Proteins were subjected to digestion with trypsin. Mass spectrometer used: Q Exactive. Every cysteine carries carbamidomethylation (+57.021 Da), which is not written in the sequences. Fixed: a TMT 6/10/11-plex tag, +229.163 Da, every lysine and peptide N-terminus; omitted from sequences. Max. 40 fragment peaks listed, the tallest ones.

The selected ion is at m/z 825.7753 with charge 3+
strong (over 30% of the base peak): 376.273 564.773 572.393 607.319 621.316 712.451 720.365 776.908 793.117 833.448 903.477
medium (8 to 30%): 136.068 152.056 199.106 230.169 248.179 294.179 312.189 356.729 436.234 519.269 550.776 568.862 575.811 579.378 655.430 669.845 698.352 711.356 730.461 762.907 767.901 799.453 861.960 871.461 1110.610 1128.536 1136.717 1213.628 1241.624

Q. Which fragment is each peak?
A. 199.106 [PT internal], 230.169 [cleaved tag], 294.179 [IPT-H2O internal], 312.189 [IPT internal], 356.729 [y5-H3PO4++], 376.273 [y1+], 436.234 [b5++], 564.773 [b7++], 568.862 [y9-H3PO4++], 572.393 [y3+], 621.316 [b8++], 655.430 [y4-H3PO4+], 669.845 [b9++], 711.356 [b10-H2O++], 712.451 [y5-H3PO4+], 720.365 [b10++], 767.901 [b11-H2O++], 776.908 [b11++], 793.117 [p-H3PO4+++], 833.448 [b12++], 861.960 [b13++], 871.461 [b5+], 903.477 [b14-H3PO4++], 1128.536 [b7+], 1136.717 [y9-H3PO4+], 1213.628 [a8+], 1241.624 [b8+]

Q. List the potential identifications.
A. DRCPLPCIPTLIGT[Phospho]PVK
Match probability: 99%
Alternatives: none

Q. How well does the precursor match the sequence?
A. That is an error of -6.3 ppm, since the calculated m/z is 825.7805.

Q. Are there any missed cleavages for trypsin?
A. The sequence shows 1: after R2.